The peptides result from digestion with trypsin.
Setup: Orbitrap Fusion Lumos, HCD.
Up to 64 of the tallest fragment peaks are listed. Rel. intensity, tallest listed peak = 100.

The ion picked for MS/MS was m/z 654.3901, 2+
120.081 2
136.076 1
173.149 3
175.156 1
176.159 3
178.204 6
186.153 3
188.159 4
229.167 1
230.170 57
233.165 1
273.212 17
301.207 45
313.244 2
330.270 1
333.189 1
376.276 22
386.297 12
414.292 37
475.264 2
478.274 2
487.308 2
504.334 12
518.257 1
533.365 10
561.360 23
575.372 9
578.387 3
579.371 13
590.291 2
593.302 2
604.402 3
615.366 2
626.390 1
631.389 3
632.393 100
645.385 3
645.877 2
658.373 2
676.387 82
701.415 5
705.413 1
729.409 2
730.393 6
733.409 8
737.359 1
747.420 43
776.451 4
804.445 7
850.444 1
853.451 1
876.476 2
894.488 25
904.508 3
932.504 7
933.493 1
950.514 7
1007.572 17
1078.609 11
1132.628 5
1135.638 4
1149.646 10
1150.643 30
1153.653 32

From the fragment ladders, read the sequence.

The precursor's neutral mass is 1306.766 Da, given m/z 654.3901 and charge 2+.

The y ladder begins at 19.018 (water plus a proton) and is read from the C-terminus:
y1 376.276: +357.258 = K(+229.16)
y2 504.334: +128.058 = Q
y3 575.372: +71.038 = A
y4 632.393: +57.021 = G
y5 747.420: +115.027 = possibly D
y6 894.488: +147.068 = F
y7 1007.572: +113.084 = L/I
From the final y ion to the whole peptide (MH+): 300.20 = A with the terminal +229.16

b ions: N-terminus first, starting mass one proton (1.007):
b1 301.207: +300.200 = A with the terminal +229.16
b2 414.292: +113.085 = L/I
b3 561.360: +147.068 = F
b4 676.387: +115.027 = possibly D
b5 733.409: +57.022 = G
b6 804.445: +71.036 = A
b7 932.504: +128.059 = Q
The gap from the last b ion to the whole peptide (MH+, less water) is 357.26, which corresponds to K(+229.16)

So far the sequence reads (+229.16)-ALF{115.027}GAQK(+229.16), with masses in place of the unread parts. I and L are not distinguished.

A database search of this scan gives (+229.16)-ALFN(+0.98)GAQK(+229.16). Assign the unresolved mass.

Gap 115.027 -> N(+0.98) (115.027)
The peptide's calculated mass is 1306.765 Da.

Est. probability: 99%
Marked peaks: {"Imm-F": 120.08, "whole tag": 230.17, "a1": 273.21, "b1": 301.21, "y1": 376.28, "a2": 386.30, "b2": 414.29, "y2-NH3": 487.31, "y2": 504.33, "a3": 533.37, "b3": 561.36, "y3": 575.37, "y4-NH3": 615.37, "y4": 632.39, "p-H2O++": 645.39, "p-NH3++": 645.88, "b4-H2O": 658.37, "b4": 676.39, "a5": 705.41, "y5-NH3": 730.39, "b5": 733.41, "y5": 747.42, "a6": 776.45, "b6": 804.45, "y6": 894.49, "a7": 904.51, "b7": 932.50, "y7": 1007.57}